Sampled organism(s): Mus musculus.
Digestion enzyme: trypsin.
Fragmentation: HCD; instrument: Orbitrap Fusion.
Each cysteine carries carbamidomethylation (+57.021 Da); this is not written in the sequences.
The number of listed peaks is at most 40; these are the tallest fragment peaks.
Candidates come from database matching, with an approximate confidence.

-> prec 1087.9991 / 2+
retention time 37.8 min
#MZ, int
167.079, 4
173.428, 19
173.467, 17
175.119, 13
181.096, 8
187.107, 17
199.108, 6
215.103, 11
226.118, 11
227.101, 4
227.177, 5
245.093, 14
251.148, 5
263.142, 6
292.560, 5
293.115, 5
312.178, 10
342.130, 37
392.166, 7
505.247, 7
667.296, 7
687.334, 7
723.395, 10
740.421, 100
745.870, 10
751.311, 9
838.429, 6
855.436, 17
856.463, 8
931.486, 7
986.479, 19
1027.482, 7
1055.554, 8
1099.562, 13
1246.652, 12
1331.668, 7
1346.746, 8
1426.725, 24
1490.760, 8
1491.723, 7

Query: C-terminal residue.
Arginine, R.

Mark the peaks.
y1: 175.12
y2: 312.18
y6: 740.42
y7: 855.44
y8: 986.48
y9: 1099.56
y10: 1246.65
y12++: 745.87
b2: 215.10
y6-NH3: 723.40
y7-NH3: 838.43
y12-CH4SO: 1426.73
a2: 187.11
internal EP-CO: 199.11
internal EP: 227.10
internal PM[Oxidation]: 245.09
internal IH: 251.15
internal PED: 342.13
internal PM[Oxidation]F: 392.17
internal PM[Oxidation]FL: 505.25
internal PM[Oxidation]FLMD: 751.31

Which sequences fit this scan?
- DVEPEDPM[Oxidation]FLMDPFAIHR, near certain, 99%

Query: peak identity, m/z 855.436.
Peak at m/z 855.436, assigned y7: the last 7 residues (DPFAIHR), charge 1+.

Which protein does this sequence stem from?
Myeloid leukemia factor 2 (Mlf2, Q99KX1), residues 7 to 24.

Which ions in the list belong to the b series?
b2.